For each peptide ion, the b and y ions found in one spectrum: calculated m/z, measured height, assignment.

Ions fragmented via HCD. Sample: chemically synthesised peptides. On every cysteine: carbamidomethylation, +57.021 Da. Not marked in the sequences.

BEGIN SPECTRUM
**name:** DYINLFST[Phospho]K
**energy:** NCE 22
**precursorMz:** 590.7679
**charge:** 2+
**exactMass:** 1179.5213
147.113 50 y1, 279.098 839 b2, 392.182 270 b3, 415.159 140 y3
451.723 220 y7++, 506.225 100 b4, 562.227 410 y4, 619.309 130 b5
675.311 240 y5, 766.377 100 b6, 789.354 989 y6, 902.438 999 y7
END SPECTRUM

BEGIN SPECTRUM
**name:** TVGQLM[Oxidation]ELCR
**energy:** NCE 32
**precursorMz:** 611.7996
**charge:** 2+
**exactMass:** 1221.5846
175.119 180 y1, 201.123 539 b2, 258.145 70 b3, 335.150 210 y2
362.659 30 y5++, 386.203 80 b4, 419.202 110 y6++, 448.234 180 y3
483.231 30 y7++, 499.287 30 b5, 511.742 50 y8++, 561.276 30 y9++
577.276 350 y4, 724.312 470 y5, 837.396 509 y6, 965.454 80 y7
1022.476 999 y8, 1121.544 20 y9
END SPECTRUM

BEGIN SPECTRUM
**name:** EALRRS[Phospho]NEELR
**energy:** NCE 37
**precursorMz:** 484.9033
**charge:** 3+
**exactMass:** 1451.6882
175.119 539 y1, 201.087 70 b2, 288.203 999 y2, 313.690 150 b5++
417.246 330 y3, 454.211 20 b7++, 492.219 30 y7++, 518.732 80 b8++
546.288 220 y4, 626.812 20 y9++, 639.796 10 b10++, 660.331 300 y5
662.330 30 y10++
END SPECTRUM

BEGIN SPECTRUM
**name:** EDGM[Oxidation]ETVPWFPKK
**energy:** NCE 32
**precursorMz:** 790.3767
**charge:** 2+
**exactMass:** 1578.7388
147.113 40 y1, 245.077 10 b2, 275.208 70 y2, 302.098 60 b3
372.261 659 y3, 449.134 50 b4, 519.329 200 y4, 578.176 20 b5
668.342 50 y11++, 679.224 30 b6, 705.408 50 y5, 725.855 20 y12++
778.292 30 b7, 802.461 999 y6, 901.529 130 y7, 1002.577 180 y8
1131.620 160 y9, 1278.655 10 y10, 1335.677 10 y11
END SPECTRUM

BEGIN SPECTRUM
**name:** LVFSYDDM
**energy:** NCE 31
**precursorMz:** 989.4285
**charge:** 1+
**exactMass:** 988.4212
150.058 110 y1, 213.160 999 b2, 265.085 260 y2, 360.228 230 b3
380.112 130 y3, 447.260 150 b4, 543.176 160 y4, 630.208 40 y5
777.276 80 y6, 840.377 30 b7
END SPECTRUM